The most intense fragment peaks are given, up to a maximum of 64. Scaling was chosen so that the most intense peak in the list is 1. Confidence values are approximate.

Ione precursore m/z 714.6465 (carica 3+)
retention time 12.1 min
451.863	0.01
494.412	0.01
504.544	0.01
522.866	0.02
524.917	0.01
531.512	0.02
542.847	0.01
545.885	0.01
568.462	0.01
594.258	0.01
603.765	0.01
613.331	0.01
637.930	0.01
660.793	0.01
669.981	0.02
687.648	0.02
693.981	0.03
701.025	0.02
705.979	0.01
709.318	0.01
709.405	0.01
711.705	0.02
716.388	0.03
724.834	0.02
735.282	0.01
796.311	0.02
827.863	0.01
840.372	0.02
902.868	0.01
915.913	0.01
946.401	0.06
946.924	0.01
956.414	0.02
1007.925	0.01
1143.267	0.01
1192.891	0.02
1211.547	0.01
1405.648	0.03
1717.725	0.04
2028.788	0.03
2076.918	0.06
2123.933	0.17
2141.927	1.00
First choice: LHSSPQM(ox)AAQHNM(ox)VDDGSGK (prob. 60%)
Observed mass: 2140.918 Da
Fragment matches:
594.258,b11-NH3++
840.372,b15++
902.868,y17++
946.401,y18++
1717.725,y16
2141.927,precursor

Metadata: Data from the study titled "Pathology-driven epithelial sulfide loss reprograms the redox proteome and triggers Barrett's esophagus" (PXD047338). The sample was prepared from Homo sapiens. Conditions of this sample: material: esophageal biopsy. Protein digestion was performed with trypsin. The peptides were measured on timsTOF Pro 2.